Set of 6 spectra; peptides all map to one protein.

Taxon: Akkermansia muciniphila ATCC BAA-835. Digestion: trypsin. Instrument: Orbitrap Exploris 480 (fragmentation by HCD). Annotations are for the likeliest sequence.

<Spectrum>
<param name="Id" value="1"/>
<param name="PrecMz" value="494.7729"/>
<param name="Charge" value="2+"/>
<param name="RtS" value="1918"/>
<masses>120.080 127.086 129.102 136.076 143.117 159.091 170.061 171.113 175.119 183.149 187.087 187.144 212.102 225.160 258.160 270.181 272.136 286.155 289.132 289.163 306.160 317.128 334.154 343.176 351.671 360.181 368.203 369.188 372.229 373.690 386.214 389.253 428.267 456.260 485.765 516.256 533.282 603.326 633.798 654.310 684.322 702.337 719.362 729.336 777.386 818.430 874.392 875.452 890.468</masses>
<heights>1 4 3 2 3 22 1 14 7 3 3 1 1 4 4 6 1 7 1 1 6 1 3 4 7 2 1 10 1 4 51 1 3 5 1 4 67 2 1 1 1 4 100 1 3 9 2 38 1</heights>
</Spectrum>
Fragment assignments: 120.08 is imm(F) | 143.12 is a2 | 159.09 is imm(W) | 171.11 is b2 | 175.12 is y1 | 212.10 is int PN | 258.16 is int VW-CO | 270.18 is b3 | 272.14 is y2-NH3 | 286.16 is int VW | 289.16 is y2 | 306.16 is int WF-CO | 334.15 is int WF | 343.18 is int GVW | 351.67 is y5-NH3 2+ | 360.18 is y5 2+ | 368.20 is y3-H2O | 369.19 is y3-NH3 | 386.21 is y3 | 428.27 is a4 | 456.26 is b4 | 485.77 is parent-H2O 2+ | 516.26 is y4-NH3 | 533.28 is y4 | 603.33 is b5 | 702.34 is y5-NH3 | 719.36 is y5 | 818.43 is y6 | 875.45 is y7
Possible sequences:
#1 LGVWFPNR (secure, 99%)

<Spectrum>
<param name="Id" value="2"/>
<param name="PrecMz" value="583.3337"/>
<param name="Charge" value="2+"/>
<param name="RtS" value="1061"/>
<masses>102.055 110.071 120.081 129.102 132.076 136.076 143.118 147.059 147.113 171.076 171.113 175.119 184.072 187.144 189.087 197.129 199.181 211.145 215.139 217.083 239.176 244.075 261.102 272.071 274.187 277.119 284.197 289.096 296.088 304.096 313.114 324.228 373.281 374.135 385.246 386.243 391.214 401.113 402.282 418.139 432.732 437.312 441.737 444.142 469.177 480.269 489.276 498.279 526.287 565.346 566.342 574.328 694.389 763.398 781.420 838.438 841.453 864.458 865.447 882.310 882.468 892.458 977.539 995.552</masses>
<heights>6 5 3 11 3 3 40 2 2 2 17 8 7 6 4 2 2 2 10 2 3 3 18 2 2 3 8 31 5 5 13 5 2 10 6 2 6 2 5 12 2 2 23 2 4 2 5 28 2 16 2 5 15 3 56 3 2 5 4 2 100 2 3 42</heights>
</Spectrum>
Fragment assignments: 102.06 is imm(E) | 136.08 is imm(Y) | 143.12 is a2 | 171.08 is int TS-H2O | 171.11 is b2 | 175.12 is y1 | 187.14 is int IT-CO | 189.09 is int TS | 197.13 is int IT-H2O | 215.14 is int IT | 217.08 is int SE | 274.19 is y2 | 284.20 is b3 | 385.25 is b4 | 391.21 is y6 2+ | 402.28 is y3 | 432.73 is y7-H2O 2+ | 441.74 is y7 2+ | 489.28 is y8-H2O 2+ | 498.28 is y8 2+ | 565.35 is y4 | 574.33 is parent-H2O 2+ | 694.39 is y5 | 781.42 is y6 | 864.46 is y7-H2O | 865.45 is y7-NH3 | 882.47 is y7 | 977.54 is y8-H2O | 995.55 is y8
Possible sequences:
#1 GIITSEYKVR (secure, 99%)

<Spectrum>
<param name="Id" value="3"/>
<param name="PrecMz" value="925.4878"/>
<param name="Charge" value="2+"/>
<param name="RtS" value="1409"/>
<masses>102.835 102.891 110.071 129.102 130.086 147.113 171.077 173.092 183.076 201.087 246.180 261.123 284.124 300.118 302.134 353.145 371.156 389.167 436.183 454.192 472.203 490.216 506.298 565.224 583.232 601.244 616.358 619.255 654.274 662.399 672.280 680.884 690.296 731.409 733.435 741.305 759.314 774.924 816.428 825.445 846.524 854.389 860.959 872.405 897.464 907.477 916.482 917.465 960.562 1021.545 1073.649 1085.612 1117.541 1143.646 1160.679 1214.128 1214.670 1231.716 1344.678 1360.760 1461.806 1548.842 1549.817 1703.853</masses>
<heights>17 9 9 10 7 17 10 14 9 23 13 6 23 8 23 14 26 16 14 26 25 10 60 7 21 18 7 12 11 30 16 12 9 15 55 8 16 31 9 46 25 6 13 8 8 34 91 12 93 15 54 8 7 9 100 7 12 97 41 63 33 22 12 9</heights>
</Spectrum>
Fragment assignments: 129.10 is y1-H2O | 130.09 is y1-NH3 | 147.11 is y1 | 173.09 is a2 | 183.08 is b2-H2O | 201.09 is b2 | 246.18 is y2 | 261.12 is int PY | 284.12 is b3-H2O | 302.13 is b3 | 371.16 is b4-H2O | 389.17 is b4 | 472.20 is b5-H2O | 490.22 is b5 | 506.30 is y4 | 601.24 is b6-H2O | 616.36 is y11 2+ | 619.26 is b6 | 662.40 is y5 | 672.28 is b7-H2O | 680.88 is y12 2+ | 690.30 is b7 | 731.41 is y13 2+ | 733.44 is y6 | 759.31 is b8-H2O | 774.92 is y14 2+ | 825.45 is y15 2+ | 846.52 is y7 | 860.96 is y16 2+ | 872.41 is b9-H2O | 916.48 is parent-H2O 2+ | 960.56 is y8 | 1073.65 is y9 | 1117.54 is b11 | 1143.65 is y10-NH3 | 1160.68 is y10 | 1231.72 is y11 | 1344.68 is b13 | 1360.76 is y12 | 1461.81 is y13 | 1548.84 is y14 | 1703.85 is b16
Possible sequences:
#1 EATSTEASINIARPYVK (secure, 99%)

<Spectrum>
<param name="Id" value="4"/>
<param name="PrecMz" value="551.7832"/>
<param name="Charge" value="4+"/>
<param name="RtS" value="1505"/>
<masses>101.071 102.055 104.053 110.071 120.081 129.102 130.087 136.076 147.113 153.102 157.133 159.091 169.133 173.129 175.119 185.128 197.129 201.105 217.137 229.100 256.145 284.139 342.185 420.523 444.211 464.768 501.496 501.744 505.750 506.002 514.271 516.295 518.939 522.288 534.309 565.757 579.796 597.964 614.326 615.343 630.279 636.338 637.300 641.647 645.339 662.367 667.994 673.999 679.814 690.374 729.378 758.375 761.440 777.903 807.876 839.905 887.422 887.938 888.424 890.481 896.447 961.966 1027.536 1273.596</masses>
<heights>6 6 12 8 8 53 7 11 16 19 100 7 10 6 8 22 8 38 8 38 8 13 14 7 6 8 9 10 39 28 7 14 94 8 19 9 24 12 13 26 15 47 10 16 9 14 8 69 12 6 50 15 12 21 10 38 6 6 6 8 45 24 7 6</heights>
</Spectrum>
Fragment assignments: 101.07 is imm(Q) | 102.06 is imm(E) | 104.05 is imm(M) | 110.07 is imm(H) | 129.10 is y1-H2O | 130.09 is y1-NH3 | 136.08 is imm(Y) | 147.11 is y1 | 157.13 is a2 | 185.13 is b2 | 201.11 is int PM-CO | 229.10 is int PM | 342.19 is int IPM | 505.75 is y17 4+ | 506.00 is y17 4+ iso1 | 514.27 is y9 2+ | 534.31 is y5 | 597.96 is y15 3+ | 637.30 is y11 2+ | 641.65 is y16 3+ | 645.34 is y6-NH3 | 662.37 is y6 | 674.00 is y17 3+ | 758.38 is y13 2+ | 761.44 is y7 | 839.91 is y14 2+ | 887.94 is y15-NH3 2+ | 890.48 is y8 | 896.45 is y15 2+ | 961.97 is y16 2+ | 1027.54 is y9 | 1273.60 is y11
Possible sequences:
#1 AIPMIYNKMDHEVQGAMKK (secure, 99%)

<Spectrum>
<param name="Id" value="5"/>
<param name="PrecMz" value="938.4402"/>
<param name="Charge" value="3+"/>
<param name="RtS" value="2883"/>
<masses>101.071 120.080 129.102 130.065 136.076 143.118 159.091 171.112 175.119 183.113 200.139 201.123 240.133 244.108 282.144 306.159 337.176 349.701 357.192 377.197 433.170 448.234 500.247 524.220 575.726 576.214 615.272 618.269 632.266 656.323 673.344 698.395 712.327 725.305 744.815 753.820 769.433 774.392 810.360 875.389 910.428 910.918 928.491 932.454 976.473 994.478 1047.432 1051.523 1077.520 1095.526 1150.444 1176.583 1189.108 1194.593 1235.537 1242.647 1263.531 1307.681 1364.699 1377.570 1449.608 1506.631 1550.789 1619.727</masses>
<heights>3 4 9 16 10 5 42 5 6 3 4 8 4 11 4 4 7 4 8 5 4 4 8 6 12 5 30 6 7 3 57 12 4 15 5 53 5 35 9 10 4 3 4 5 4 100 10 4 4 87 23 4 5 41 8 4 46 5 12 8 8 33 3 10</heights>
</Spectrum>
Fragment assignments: 101.07 is imm(Q) | 136.08 is imm(Y) | 143.12 is int GI-CO | 159.09 is imm(W) | 171.11 is int GI | 175.12 is y1 | 183.11 is int VT-H2O | 201.12 is int VT | 244.11 is int WG | 306.16 is y2 | 337.18 is y6 2+ | 357.19 is int IWG | 377.20 is y3 | 433.17 is int DPYG | 448.23 is y4 | 500.25 is b4 | 524.22 is b9 2+ | 575.73 is b10 2+ | 615.27 is b5 | 632.27 is b11 2+ | 656.32 is y6-NH3 | 673.34 is y6 | 712.33 is b6 | 725.31 is b12 2+ | 744.82 is b13-H2O 2+ | 753.82 is b13 2+ | 774.39 is y7 | 810.36 is b14 2+ | 875.39 is b7 | 932.45 is y17-H2O 2+ | 976.47 is y9-H2O | 994.48 is y9 | 1047.43 is b9 | 1077.52 is y10-H2O | 1095.53 is y10 | 1150.44 is b10 | 1176.58 is y11-H2O | 1194.59 is y11 | 1235.54 is a11 | 1263.53 is b11 | 1307.68 is y12 | 1364.70 is y13 | 1449.61 is b12 | 1506.63 is b13 | 1550.79 is y14 | 1619.73 is b14
Possible sequences:
#1 RLDDDPYGDCIWGIVTGYTPQAAMR (secure, 99%)

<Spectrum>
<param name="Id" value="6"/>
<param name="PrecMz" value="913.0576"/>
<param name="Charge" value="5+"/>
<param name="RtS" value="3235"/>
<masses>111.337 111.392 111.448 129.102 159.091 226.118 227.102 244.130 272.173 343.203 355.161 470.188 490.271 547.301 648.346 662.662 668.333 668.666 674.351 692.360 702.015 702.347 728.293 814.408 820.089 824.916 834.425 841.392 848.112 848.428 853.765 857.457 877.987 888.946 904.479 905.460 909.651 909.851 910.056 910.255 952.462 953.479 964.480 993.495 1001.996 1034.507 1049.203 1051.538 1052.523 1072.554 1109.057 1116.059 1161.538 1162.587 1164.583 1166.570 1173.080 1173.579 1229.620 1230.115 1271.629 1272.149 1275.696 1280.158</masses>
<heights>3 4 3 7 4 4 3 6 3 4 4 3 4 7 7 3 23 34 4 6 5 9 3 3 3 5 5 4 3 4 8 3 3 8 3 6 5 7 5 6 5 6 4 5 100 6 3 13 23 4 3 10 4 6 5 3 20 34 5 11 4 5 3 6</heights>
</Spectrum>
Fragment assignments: 159.09 is imm(W) | 226.12 is b2-H2O | 227.10 is b2-NH3 | 244.13 is b2 | 272.17 is y2 | 343.20 is b3 | 355.16 is int PQE | 470.19 is int PQED | 490.27 is b4 | 547.30 is y5 | 648.35 is y6 | 668.33 is b17 3+ | 668.67 is b17 3+ iso1 | 674.35 is b6-H2O | 692.36 is b6 | 702.02 is y19 3+ | 702.35 is y19 3+ iso1 | 820.09 is b21 3+ | 824.92 is y15 2+ | 834.43 is y7 | 853.77 is b22 3+ | 888.95 is y16 2+ | 905.46 is y8 | 909.65 is parent-NH3 5+ | 909.85 is parent-NH3 5+ iso1 | 910.06 is parent-NH3 5+ iso2 | 910.26 is parent-NH3 5+ iso3 | 952.46 is b16 2+ | 953.48 is y17 2+ | 993.50 is b17-NH3 2+ | 1002.00 is b17 2+ | 1034.51 is y9 | 1051.54 is b18 2+ | 1052.52 is y19 2+ | 1109.06 is y20 2+ | 1116.06 is b19 2+ | 1161.54 is b10 | 1162.59 is y10 | 1164.58 is b20-NH3 2+ | 1173.08 is b20 2+ | 1173.58 is b20 2+ iso1 | 1229.62 is b21 2+ | 1230.12 is b21 2+ iso1 | 1271.63 is b22-NH3 2+ | 1275.70 is y11 | 1280.16 is b22 2+
Possible sequences:
#1 DKVFTTPQEDWAISREVVENLTPEQCQAALKEAWTGAFPR (secure, 99%)

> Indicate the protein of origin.
Peptidase M16 domain protein (Amuc_0576, B2UPD6).

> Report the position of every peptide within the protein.
GIITSEYKVR (141-150), EATSTEASINIARPYVK (257-273), DKVFTTPQEDWAISREVVENLTPEQCQAALKEAWTGAFPR (398-437), AIPMIYNKMDHEVQGAMKK (619-637), RLDDDPYGDCIWGIVTGYTPQAAMR (1031-1055), LGVWFPNR (1389-1396).

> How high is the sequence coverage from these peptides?
Residue count: 119 covered of 1442 total (8%).